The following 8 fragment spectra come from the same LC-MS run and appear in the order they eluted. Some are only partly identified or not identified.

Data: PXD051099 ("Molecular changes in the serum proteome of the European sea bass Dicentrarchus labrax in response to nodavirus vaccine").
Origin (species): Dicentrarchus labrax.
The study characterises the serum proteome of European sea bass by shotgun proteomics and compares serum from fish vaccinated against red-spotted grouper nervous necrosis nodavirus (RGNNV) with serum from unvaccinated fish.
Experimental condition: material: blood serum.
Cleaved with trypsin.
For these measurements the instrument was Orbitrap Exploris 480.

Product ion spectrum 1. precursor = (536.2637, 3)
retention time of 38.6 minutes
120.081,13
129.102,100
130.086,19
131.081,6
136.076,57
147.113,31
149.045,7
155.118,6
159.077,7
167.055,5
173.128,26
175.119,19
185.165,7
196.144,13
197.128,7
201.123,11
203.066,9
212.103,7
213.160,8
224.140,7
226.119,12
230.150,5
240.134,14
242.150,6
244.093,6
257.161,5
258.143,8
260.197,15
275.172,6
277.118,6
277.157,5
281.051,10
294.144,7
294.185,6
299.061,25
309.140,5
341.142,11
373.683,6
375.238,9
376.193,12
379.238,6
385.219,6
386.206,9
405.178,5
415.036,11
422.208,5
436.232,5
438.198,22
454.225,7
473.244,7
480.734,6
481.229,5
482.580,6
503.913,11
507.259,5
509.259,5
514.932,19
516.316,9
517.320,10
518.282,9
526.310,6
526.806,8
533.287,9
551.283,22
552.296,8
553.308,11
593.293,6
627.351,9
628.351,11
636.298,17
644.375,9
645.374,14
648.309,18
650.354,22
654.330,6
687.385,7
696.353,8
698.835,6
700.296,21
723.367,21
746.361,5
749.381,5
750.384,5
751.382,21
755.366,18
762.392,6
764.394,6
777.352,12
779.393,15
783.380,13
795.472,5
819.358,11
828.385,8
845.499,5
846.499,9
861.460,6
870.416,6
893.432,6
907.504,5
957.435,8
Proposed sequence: PPQDLVEKYDQM[Oxidation]K
Probability: 99%
Precursor mass error: -1.0 ppm; Bond coverage: 9 of 12; Measured neutral mass: 1605.769 Da
Fragment annotation:
y1 +K: 147.113
y2 +M[Oxidation]: 294.144
y3 +Q: 422.208
y5 +YD: 700.296
y6 +K: 828.385
y7 +E: 957.435
y12^2: 755.366
y12^3: 503.913
b4: 438.198
b5 +L: 551.283
b6 +V: 650.354
b7 +E: 779.393
b10^2 +KYD: 593.293
y1-H2O: 129.102
y1-NH3: 130.086
y2-CH4SO: 230.150
y2-NH3: 277.118
y3-NH3: 405.178
y5-CH4SO: 636.298
y6-CH4SO: 764.394
y7-CH4SO: 893.432
y12-CH4SO^2: 723.367
y12-H2O^2: 746.361
precursor-CH4SO^3: 514.932
immonium Y: 136.076

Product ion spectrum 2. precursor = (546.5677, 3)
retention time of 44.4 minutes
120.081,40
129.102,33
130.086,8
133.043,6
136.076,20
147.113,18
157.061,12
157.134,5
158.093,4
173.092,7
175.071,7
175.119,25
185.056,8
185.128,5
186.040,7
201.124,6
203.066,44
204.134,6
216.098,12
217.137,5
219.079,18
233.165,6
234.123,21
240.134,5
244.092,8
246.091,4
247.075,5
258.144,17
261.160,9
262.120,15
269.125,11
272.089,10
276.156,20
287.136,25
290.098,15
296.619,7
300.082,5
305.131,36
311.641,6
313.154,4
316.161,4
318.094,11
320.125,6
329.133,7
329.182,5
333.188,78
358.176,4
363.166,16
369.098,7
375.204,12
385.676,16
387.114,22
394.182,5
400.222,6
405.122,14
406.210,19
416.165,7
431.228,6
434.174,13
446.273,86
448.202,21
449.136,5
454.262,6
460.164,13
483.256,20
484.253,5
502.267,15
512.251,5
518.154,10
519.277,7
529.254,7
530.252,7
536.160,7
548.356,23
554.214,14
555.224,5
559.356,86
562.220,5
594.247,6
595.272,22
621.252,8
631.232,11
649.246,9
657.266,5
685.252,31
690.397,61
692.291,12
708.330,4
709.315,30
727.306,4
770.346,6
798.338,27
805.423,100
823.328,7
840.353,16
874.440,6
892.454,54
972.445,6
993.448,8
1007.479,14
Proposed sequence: ANAHC[Carbamidomethyl]MLMNFGDQ[Deamidated]K
Probability: 99%
Precursor mass error: +1.0 ppm; Bond coverage: 9 of 13; Measured neutral mass: 1636.681 Da
Fragment annotation:
y1 +K: 147.113
y2 +Q[Deamidated]: 276.156
y4 +GD: 448.202
y5 +F: 595.272
y6 +N: 709.315
y7 +M: 840.353
b4: 394.182
b5 +C[Carbamidomethyl]: 554.214
b6 +M: 685.252
b7 +L: 798.338
y1-H2O: 129.102
y1-NH3: 130.086
y2-H2O: 258.144
y6-NH3: 692.291
y7-NH3: 823.328
a2: 158.093
a7: 770.346
immonium F: 120.081
immonium C(cam): 133.043

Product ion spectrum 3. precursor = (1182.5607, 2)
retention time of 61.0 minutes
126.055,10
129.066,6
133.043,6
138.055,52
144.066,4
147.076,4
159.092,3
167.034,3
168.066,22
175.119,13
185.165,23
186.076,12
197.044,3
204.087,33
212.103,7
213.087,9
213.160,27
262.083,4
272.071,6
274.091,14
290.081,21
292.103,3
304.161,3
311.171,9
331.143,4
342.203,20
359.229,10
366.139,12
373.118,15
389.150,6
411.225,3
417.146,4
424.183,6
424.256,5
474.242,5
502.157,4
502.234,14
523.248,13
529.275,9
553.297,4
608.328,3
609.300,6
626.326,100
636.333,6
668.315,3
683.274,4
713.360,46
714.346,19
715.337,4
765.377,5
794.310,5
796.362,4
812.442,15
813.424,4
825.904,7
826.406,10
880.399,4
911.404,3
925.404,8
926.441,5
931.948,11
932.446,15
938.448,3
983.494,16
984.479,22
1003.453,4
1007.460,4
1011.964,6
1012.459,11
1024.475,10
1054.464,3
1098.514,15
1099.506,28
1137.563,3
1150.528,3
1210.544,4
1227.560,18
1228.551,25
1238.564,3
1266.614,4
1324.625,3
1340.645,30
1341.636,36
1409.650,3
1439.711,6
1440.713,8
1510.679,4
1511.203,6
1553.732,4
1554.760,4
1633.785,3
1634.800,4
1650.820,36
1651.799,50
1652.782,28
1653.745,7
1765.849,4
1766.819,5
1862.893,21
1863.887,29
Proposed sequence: IVEC[Carbamidomethyl]PDPNVLEN[Deamidated]GNVSPPQER
Probability: 80%
Other contenders: IVEC[Carbamidomethyl]PDPNVLENGN[Deamidated]VSPPQER - 10%
Too few site-determining ions to place the modification firmly.
Measured neutral mass: 2363.107 Da
Fragment annotation, taking the likeliest candidate:
y1 +R: 175.119
y2 +E: 304.161
y4 +PQ: 529.275
y5 +P: 626.326
y6 +S: 713.360
y9 +GNV: 983.494
y10 +N[Deamidated]: 1098.514
y11 +E: 1227.560
y12 +L: 1340.645
y13 +V: 1439.711
y15 +PN: 1650.820
y15^2: 825.904
y16 +D: 1765.849
y17 +P: 1862.893
y17^2: 931.948
y18^2 +C[Carbamidomethyl]: 1011.964
b2 +IV: 213.160
b3 +E: 342.203
b4 +C[Carbamidomethyl]: 502.234
b8: 925.404
b9 +V: 1024.475
b10 +L: 1137.563
b11 +E: 1266.614
y5-NH3: 609.300
y11-NH3: 1210.544
y18-NH3^2: 1003.453
b9-NH3: 1007.460
a2: 185.165
a4: 474.242
PN internal: 212.103
PD internal: 213.087
EC[Carbamidomethyl]-CO internal: 262.083
EC[Carbamidomethyl]-H2O internal: 272.071
EC[Carbamidomethyl] internal: 290.081
PNV internal: 311.171
C[Carbamidomethyl]PD internal: 373.118
VEC[Carbamidomethyl] internal: 389.150
PDPN internal: 424.183
PNVL internal: 424.256
EC[Carbamidomethyl]PD internal: 502.157
PDPNV internal: 523.248
PNVLE internal: 553.297
PDPNVL internal: 636.333
immonium C(cam): 133.043
y15^2+i: 826.406
y17^2+i: 932.446
y18^2+i: 1012.459
y13+i: 1440.713
y17+i: 1863.887

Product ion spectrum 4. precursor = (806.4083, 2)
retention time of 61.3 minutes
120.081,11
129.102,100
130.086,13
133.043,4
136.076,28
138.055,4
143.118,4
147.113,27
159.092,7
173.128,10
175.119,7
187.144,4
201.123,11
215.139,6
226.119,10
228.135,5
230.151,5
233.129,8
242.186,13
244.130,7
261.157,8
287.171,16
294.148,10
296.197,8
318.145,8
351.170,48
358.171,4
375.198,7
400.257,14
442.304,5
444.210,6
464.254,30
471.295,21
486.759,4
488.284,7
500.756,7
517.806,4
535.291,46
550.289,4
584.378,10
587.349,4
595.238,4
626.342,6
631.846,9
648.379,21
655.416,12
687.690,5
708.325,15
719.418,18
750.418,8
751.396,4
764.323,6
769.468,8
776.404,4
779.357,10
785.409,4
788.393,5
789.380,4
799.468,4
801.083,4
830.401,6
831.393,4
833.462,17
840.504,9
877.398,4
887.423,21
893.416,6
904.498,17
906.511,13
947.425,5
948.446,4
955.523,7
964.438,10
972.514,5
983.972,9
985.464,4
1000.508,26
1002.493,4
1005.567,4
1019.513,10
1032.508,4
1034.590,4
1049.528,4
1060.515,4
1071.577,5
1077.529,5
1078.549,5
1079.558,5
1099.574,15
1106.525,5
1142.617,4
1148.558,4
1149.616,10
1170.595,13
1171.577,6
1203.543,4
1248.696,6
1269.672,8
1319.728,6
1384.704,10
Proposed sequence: LSLKC[Trioxidation]DANALALGM[Oxidation]K
Probability: 90%
Precursor mass error: +0.8 ppm; Bond coverage: 12 of 14; Measured neutral mass: 1610.802 Da
Fragment annotation:
y1 +K: 147.113
y2 +M[Oxidation]: 294.148
y3 +G: 351.170
y4 +L: 464.254
y5 +A: 535.291
y6 +L: 648.379
y7 +A: 719.418
y8 +N: 833.462
y9 +A: 904.498
y10 +D: 1019.513
b2 +LS: 201.123
b4 +LK: 442.304
b6 +C[Trioxidation]D: 708.325
b7 +A: 779.357
b8 +N: 893.416
b9 +A: 964.438
b10 +L: 1077.529
b11 +A: 1148.558
y1-H2O: 129.102
y1-NH3: 130.086
y2-CH4SO: 230.151
y3-CH4SO: 287.171
y4-CH4SO: 400.257
y5-CH4SO: 471.295
y6-CH4SO: 584.378
y7-CH4SO: 655.416
y10-CH4SO: 955.523
y10-NH3: 1002.493
b3-H2O: 296.197
b9-NH3: 947.425
b10-NH3: 1060.515
a2: 173.128
a10: 1049.528

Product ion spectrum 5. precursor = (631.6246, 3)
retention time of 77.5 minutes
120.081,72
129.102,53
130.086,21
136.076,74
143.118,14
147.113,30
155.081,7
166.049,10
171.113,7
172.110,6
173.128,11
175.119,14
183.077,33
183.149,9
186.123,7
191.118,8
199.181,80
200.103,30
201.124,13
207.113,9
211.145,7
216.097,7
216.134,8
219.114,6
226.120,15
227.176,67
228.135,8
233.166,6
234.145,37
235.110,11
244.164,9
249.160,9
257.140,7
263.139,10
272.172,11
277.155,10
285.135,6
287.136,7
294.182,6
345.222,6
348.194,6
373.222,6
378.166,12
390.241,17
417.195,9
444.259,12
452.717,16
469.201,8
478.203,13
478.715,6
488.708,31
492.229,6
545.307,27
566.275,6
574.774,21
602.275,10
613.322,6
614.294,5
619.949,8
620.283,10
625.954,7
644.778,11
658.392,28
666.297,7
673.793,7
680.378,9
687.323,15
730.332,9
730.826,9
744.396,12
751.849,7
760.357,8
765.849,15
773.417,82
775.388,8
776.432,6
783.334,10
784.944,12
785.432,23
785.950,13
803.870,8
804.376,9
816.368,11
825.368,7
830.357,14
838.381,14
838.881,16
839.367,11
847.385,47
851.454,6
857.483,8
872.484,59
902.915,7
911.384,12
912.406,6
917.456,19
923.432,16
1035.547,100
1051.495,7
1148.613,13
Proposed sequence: AQSFIYIDPTNIEESK + a calcium ion in place of two protons (+37.947 Da) (site open)
Probability: 90%
Measured neutral mass: 1891.852 Da
Fragment annotation:
y1 +K: 147.113
y2 +S: 234.145
y4 +EE: 492.229
y8: 917.456
y11^2 +YID[Cation:Ca]: 673.793
y12^2 +I: 730.332
y13^2 +F: 803.870
y14^2 +S: 847.385
b2 +AQ: 200.103
b3 +S: 287.136
y1-H2O: 129.102
y1-NH3: 130.086
y2-H2O: 216.134
y14-H2O^2: 838.381
b2-NH3: 183.077
a2: 172.110
precursor-NH3^3: 625.954
SFI internal: 348.194
IYI internal: 390.241
immonium F: 120.081
immonium Y: 136.076
y13^2+i: 804.376
y14-H2O^2+i: 838.881

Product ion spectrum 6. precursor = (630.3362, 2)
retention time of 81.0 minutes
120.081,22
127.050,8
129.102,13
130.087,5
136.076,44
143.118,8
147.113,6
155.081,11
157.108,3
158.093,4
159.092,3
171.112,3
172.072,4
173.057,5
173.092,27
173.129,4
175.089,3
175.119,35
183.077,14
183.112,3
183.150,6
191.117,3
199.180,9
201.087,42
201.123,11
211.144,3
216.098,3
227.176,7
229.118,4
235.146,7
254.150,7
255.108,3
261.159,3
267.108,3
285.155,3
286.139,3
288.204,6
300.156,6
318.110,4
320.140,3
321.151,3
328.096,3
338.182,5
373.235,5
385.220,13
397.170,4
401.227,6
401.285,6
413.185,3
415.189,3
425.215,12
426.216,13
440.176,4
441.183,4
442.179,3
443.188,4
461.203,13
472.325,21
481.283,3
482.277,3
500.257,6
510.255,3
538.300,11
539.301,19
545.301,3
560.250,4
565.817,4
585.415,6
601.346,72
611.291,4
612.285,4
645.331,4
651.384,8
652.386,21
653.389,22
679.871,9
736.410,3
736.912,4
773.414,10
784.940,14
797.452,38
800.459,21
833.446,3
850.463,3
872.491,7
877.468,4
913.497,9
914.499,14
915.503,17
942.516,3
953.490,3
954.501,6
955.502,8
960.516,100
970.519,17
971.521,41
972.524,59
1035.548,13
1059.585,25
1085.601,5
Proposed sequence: EAVYN[Ammonia-loss]DIALLR
Probability: 75%
Measured neutral mass: 1258.658 Da
Fragment annotation:
y1 +R: 175.119
y2 +L: 288.204
y3 +L: 401.285
y4 +A: 472.325
y5 +I: 585.415
y7 +N[Ammonia-loss]D: 797.452
y8 +Y: 960.516
y9 +V: 1059.585
y10^2 +A: 565.817
b2 +EA: 201.087
b3 +V: 300.156
y1-H2O: 157.108
y1-NH3: 158.093
b2-H2O: 183.077
a2: 173.092
N[Ammonia-loss]DIA internal: 397.170
immonium Y: 136.076

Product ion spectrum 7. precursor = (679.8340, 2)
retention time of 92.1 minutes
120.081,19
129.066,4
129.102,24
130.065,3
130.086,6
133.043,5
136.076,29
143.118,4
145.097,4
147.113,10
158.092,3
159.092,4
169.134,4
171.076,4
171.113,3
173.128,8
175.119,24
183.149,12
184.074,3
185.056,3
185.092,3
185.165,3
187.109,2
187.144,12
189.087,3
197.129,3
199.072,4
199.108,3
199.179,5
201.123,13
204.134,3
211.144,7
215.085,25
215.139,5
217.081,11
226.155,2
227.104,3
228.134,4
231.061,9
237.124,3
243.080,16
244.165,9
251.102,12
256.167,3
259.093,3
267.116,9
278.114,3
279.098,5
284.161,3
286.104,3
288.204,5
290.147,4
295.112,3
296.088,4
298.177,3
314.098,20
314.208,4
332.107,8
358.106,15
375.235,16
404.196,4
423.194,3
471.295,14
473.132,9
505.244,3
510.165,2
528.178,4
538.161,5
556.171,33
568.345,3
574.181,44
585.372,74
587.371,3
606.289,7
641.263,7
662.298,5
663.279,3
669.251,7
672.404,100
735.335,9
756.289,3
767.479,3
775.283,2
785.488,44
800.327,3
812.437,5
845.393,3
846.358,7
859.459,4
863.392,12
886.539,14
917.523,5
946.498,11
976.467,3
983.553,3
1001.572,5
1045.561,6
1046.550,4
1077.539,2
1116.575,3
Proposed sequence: C[Pyro-carbamidomethyl]VDDTLSPISIR
Probability: 75%
Measured neutral mass: 1357.653 Da
Fragment annotation:
y1 +R: 175.119
y2 +I: 288.204
y3 +S: 375.235
y5 +PI: 585.372
y6 +S: 672.404
y7 +L: 785.488
y8 +T: 886.539
y9 +D: 1001.572
b2 +C[Pyro-carbamidomethyl]V: 243.080
b3 +D: 358.106
b4 +D: 473.132
b5 +T: 574.181
y1-NH3: 158.092
y4-NH3: 471.295
y5-NH3: 568.345
y7-H2O: 767.479
y9-H2O: 983.553
b5-H2O: 556.171
b6-H2O: 669.251
b7-H2O: 756.289
a2: 215.085
LS-CO internal: 173.128
PI-CO internal: 183.149
SP internal: 185.092
TL-CO internal: 187.144
DT-CO internal: 189.087
TL-H2O internal: 197.129
DT-H2O internal: 199.072
LS internal: 201.123
PI internal: 211.144
TL internal: 215.139
DT internal: 217.081
DD internal: 231.061
LSP internal: 298.177
DDT-H2O internal: 314.098
ISI internal: 314.208
DDT internal: 332.107

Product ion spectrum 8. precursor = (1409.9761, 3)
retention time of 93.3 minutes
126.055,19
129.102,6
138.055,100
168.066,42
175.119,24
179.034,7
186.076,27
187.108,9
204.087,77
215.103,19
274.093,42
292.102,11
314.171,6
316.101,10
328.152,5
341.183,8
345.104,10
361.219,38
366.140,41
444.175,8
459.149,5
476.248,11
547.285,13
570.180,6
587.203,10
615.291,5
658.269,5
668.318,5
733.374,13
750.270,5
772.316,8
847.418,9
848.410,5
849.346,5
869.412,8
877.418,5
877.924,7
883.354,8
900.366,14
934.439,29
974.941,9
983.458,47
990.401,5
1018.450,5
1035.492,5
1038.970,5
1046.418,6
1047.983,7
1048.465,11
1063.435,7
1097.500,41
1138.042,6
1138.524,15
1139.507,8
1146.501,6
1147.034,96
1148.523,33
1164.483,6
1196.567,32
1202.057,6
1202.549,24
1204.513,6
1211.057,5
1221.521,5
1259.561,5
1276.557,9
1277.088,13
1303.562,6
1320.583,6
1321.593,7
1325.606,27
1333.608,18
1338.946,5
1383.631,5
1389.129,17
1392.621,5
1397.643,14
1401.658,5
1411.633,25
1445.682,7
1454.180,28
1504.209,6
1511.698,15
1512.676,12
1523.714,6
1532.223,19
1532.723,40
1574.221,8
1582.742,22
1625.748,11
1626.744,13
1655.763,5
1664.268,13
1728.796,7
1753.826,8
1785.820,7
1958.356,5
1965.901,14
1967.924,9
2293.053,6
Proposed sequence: VDVN[Deamidated]GGDNQYTGVLQNMQPTEPDKNWEVYSNWADSVR via the M+1 peak
Probability: 85%
Other contenders: VDVNGGDN[Deamidated]QYTGVLQNMQPTEPDKNWEVYSNWADSVR via the M+1 peak - 5%
Bond coverage: 28 of 36; Measured neutral mass: 4226.906 Da (M+1 peak)
Fragment annotation, taking the likeliest candidate:
y1 +R: 175.119
y3 +SV: 361.219
y4 +D: 476.248
y5 +A: 547.285
y6 +W: 733.374
y7 +N: 847.418
y8 +S: 934.439
y9 +Y: 1097.500
y10 +V: 1196.567
y11 +E: 1325.606
y12 +W: 1511.698
y13 +N: 1625.748
y14 +K: 1753.826
y14^2: 877.418
y16 +PD: 1965.901
y16^2: 983.458
y17^2 +E: 1047.983
y19 +PT: 2293.053
y19^2: 1147.034
y20^2 +Q: 1211.057
y22^2 +NM: 1333.608
y23^2 +Q: 1397.643
y24^2 +L: 1454.180
y26^2 +GV: 1532.223
y27^2 +T: 1582.742
y28^2 +Y: 1664.268
b2 +VD: 215.103
b3 +V: 314.171
b7: 658.269
b8 +N: 772.316
b9 +Q: 900.366
b10 +Y: 1063.435
b11 +T: 1164.483
b12 +G: 1221.521
b13 +V: 1320.583
y16-NH3^2: 974.941
y17-H2O^2: 1038.970
y19-H2O^2: 1138.042
y19-NH3^2: 1138.524
y20-H2O^2: 1202.057
y20-NH3^2: 1202.549
y23-NH3^2: 1389.129
y24-NH3^2: 1445.682
y26-NH3^2: 1523.714
y27-NH3^2: 1574.221
y28-NH3^2: 1655.763
b9-NH3: 883.354
b10-NH3: 1046.418
b13-NH3: 1303.562
a2: 187.108
PTE internal: 328.152
PDK internal: 341.183
N[Deamidated]GGD internal: 345.104
y14^2+i: 877.924
b13+i: 1321.593
y26^2+i: 1532.723
y13+i: 1626.744